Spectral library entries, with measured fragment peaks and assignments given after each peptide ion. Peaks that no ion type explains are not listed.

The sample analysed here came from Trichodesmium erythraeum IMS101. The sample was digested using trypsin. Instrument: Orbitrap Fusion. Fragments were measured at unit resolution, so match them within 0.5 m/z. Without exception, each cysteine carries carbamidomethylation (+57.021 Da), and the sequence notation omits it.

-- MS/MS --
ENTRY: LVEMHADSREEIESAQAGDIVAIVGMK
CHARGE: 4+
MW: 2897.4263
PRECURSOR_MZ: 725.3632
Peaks
> 185.11;29 "a2"
> 213.12;35 "b2"
> 335.08;39 "y3"
> 342.08;27 "b3"
> 434.17;51 "y4"
> 547.23;40 "y5"
> 618.27;100 "y6"
> 649.18;29 "b11++"
> 705.77;33 "b12++"
> 717.31;87 "y7"
> 718.38;40 "y7 isotope"
> 770.25;61 "b13++"
> 796.30;26 "b7"
> 814.26;56 "b14++"
> 830.41;27 "y8"
> 849.30;27 "b15++"
> 913.32;48 "b16++"
> 945.42;21 "y9"
> 1002.42;38 "y10"
> 1003.47;31 "y10 isotope"
> 1035.36;46 "b19++"
Conf.: 99%

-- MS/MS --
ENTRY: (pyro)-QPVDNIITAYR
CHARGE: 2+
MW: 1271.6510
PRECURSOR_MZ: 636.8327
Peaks
> 136.04;42 "immonium Y"
> 175.06;50 "y1"
> 312.09;23 "y5++"
> 338.14;28 "y2"
> 409.13;21 "y3"
> 423.11;31 "b4"
> 493.24;23 "y4-NH3"
> 510.19;58 "y4"
> 519.13;28 "b5-H2O"
> 623.26;100 "y5"
> 650.21;37 "b6"
> 736.33;27 "y6"
Conf.: 99%